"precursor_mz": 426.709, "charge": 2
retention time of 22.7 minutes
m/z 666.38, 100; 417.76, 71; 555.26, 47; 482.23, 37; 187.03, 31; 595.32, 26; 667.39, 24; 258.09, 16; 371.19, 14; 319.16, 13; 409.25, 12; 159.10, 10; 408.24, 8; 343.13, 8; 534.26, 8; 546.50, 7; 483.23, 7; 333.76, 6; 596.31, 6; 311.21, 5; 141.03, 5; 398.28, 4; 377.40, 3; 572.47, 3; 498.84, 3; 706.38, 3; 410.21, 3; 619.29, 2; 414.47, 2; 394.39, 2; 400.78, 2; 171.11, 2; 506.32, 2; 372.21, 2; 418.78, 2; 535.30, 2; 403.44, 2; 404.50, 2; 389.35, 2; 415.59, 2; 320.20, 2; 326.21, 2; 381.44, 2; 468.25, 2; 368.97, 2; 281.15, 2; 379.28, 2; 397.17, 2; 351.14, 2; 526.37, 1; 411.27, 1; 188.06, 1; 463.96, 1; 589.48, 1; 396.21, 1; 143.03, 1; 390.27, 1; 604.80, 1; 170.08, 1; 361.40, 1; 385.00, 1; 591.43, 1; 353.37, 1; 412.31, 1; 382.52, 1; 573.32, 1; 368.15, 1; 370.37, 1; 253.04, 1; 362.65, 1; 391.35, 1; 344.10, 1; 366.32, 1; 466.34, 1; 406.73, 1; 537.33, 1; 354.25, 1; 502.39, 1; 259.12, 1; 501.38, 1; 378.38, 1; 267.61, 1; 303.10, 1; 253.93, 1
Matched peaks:
mz,ion
319.16,y3 +GDK
482.23,y4 +Y
595.32,y5 +I
666.38,y6 +A
333.76,y6++
398.28,y7++ +E
187.03,b2 +GE
258.09,b3 +A
371.19,b4 +I
534.26,b5 +Y
706.38,b7 +GD
159.10,a2
343.13,a4
417.76,p-H2O++
372.21,b4 iso1
483.23,y4 iso1
535.30,b5 iso1
596.31,y5 iso1
667.39,y6 iso1
Top hit: GEAIYGDK, 0.99
Elemental formula: C37H57N9O14 | Share of listed intensity explained: 68% | Cleavages seen: 6 of 7 | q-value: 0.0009 | Residues whose order the peaks leave open: G6-D7

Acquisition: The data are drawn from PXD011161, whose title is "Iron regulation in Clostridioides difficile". Sample: Clostridioides difficile 050-P50-2011. Recorded for this sample: material: cells (cytoplasmic proteome); genotype: wild type; treatment: high iron; dose: 15 µM iron; time: exponential growth phase; medium: Clostridium difficile minimal medium (CDMM). The proteins underwent trypsin digestion. Instrument and fragmentation method: LTQ Orbitrap Elite, CID. Fragment m/z values are accurate only to about 0.5.